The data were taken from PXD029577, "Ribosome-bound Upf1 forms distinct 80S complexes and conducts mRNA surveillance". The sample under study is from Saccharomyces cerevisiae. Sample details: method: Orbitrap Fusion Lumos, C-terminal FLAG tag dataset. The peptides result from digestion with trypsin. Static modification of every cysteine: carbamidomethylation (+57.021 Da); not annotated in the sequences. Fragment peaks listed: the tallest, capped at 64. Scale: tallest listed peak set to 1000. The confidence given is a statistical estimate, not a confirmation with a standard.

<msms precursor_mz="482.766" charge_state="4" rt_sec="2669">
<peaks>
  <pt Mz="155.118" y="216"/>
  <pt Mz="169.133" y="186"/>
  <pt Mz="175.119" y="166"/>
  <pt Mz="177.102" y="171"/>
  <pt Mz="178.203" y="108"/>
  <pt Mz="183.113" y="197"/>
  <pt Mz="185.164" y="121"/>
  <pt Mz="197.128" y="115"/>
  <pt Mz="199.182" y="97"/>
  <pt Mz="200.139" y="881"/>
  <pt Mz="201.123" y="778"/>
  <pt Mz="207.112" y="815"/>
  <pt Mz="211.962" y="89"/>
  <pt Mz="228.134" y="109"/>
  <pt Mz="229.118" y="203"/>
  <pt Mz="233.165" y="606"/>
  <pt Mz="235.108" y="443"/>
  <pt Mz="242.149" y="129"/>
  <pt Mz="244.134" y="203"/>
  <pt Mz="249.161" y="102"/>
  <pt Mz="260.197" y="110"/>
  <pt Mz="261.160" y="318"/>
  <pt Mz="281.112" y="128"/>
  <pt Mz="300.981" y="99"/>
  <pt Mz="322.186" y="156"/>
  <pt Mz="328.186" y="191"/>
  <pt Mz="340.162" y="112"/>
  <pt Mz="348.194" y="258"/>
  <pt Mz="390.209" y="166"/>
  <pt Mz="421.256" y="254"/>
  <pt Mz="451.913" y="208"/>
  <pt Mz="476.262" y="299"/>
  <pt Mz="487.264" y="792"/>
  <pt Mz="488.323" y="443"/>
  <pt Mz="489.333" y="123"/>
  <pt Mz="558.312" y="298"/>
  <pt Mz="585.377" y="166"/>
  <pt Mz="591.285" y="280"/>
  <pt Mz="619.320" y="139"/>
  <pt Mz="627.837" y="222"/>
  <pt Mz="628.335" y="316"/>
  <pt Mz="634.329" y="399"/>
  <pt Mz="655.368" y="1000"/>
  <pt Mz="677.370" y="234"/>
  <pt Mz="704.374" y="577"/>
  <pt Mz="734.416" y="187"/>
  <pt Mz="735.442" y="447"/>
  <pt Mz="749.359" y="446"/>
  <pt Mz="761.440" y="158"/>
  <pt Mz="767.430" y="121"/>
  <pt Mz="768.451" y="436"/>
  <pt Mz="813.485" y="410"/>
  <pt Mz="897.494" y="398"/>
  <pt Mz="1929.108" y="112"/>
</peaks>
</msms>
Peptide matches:
* NISFLVDNKELPHVFR - secure
Modifications: none
Molecular formula: C89H138N24O24
Monoisotopic mass: 1927.0316 Da
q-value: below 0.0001
Source protein: 60S ribosome subunit biogenesis protein NIP7 (NIP7, Q08962)
Position in protein: 23-38
Organism: Saccharomyces cerevisiae
Order taken from the database: N1-I2, S3-L5, D7-K9
Peak labels: 175.119 y(1) | 200.139 a(2) | 228.134 b(2) | 322.186 y(2) | 328.186 y(5)^2 | 348.194 int ISF | 421.256 y(3) | 451.913 y(11)^3 | 558.312 y(4) | 619.320 y(10)-NH3^2 | 627.837 y(10)^2 | 628.335 b(11)-H2O^2 | 655.368 y(5) | 677.370 y(11)^2 | 768.451 y(6) | 897.494 y(7)